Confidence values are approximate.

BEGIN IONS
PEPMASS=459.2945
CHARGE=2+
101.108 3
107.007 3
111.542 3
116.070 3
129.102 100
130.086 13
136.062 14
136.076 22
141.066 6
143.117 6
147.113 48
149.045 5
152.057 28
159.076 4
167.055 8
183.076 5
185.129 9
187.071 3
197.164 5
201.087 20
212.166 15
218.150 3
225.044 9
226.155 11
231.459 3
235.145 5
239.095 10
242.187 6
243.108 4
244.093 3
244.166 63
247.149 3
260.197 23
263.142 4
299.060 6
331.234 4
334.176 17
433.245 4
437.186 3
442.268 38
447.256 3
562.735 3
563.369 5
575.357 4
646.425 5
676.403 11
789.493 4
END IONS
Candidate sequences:
1) KLAVYVPK (very strong, 99%)
Calculated monoisotopic mass: 916.5746 Da | Bond coverage: 5 of 7 | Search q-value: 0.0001 | From protein: GTP cyclohydrolase 1 type 2 homolog (yqfO, P54472) | Protein positions: 139-146 | Order not fixed by the main ion series: A3-Y5
Identified fragments:
129.10: y1-H2O
244.17: y2
147.11: y1
136.08: immonium Y
334.18: AVY internal
130.09: y1-NH3
226.16: y2-H2O
676.40: y6
242.19: b2
433.25: AVYV internal
575.36: b5
789.49: y7
101.11: a1

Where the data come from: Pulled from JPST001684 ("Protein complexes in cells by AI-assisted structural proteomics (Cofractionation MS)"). Species: Bacillus subtilis subsp. subtilis str. 168. Sample details: strain: 168. Digest: trypsin. Spectrometer: Q Exactive.